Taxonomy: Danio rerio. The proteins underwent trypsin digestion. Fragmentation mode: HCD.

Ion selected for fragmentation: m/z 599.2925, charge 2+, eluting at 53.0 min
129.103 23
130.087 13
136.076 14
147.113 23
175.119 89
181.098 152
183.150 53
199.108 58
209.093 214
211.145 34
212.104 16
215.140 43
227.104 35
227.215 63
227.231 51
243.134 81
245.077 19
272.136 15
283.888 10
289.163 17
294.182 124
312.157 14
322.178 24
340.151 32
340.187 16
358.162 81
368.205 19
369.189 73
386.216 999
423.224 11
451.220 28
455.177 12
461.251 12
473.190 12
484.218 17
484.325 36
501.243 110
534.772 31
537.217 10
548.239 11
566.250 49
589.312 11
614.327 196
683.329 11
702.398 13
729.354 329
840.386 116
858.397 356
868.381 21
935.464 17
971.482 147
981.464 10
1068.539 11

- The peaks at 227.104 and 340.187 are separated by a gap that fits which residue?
  The two peaks differ by 113.083; this matches leucine or isoleucine (L/I), residue mass 113.084.

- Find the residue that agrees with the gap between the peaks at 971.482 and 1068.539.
  Gap: 97.057 | Match: proline (P) | Residue mass: 97.053

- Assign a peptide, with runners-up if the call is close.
  EPIEDLDPNR - almost certain, 99%

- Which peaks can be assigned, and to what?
  y1	175.119
int. PI-CO	183.150
a2	199.108
b2-H2O	209.093
int. PI	211.145
int. PN	212.104
int. IE-CO	215.140
b2	227.104
int. IE	243.134
int. ED	245.077
y2-NH3	272.136
y2	289.163
b3-H2O	322.178
int. IED-H2O	340.151
b3	340.187
int. IED	358.162
y3-H2O	368.205
y3-NH3	369.189
y3	386.216
b4-H2O	451.220
int. EDLD	473.190
y4-NH3	484.218
y4	501.243
y9 2+	534.772
b5-H2O	566.250
y5	614.327
int. PIEDLD	683.329
y6	729.354
y7-H2O	840.386
y7	858.397
y8	971.482
y9	1068.539